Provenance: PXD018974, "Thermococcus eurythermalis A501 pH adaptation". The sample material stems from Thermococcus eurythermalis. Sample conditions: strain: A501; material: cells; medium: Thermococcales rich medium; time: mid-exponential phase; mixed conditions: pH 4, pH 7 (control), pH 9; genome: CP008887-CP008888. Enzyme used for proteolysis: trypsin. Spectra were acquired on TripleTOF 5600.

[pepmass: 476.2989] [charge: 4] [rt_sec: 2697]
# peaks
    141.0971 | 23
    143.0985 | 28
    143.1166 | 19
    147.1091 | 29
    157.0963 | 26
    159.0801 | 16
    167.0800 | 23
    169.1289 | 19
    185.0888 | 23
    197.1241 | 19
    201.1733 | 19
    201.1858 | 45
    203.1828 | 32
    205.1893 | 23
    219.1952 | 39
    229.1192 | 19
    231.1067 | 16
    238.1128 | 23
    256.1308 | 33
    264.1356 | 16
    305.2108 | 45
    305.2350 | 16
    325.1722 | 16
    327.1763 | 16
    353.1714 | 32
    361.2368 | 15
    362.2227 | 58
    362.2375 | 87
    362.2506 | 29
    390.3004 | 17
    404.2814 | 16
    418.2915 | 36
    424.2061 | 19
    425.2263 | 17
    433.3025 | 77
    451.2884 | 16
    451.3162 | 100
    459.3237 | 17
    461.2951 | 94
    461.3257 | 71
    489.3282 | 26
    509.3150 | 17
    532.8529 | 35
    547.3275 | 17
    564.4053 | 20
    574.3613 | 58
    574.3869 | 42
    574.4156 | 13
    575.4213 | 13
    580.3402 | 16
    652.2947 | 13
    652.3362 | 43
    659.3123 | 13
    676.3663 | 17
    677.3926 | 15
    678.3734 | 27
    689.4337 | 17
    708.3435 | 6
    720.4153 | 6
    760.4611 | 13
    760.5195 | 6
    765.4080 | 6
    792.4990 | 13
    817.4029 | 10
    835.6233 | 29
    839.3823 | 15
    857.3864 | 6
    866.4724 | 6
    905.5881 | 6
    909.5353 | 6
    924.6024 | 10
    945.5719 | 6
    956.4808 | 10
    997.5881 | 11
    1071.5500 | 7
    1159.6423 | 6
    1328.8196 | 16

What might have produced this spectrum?
(+304.21)-GVIPPSAAIDILK(+304.21)
Assignment confidence: near certain

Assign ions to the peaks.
{"238.1128": "int(PSA-18)", "256.1308": "int(PSA)", "305.2108": "cleaved tag", "362.2375": "b1", "433.3025": "a2", "451.3162": "y1", "461.2951": "b2", "564.4053": "y2", "574.3869": "b3", "792.4990": "y4", "905.5881": "y5", "997.5881": "b8", "1328.8196": "y10"}

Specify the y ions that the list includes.
y1, y2, y4, y5 and y10.

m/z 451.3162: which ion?
You are looking at y1 at m/z 451.3162, which corresponds to the last residue (K), charge 1+.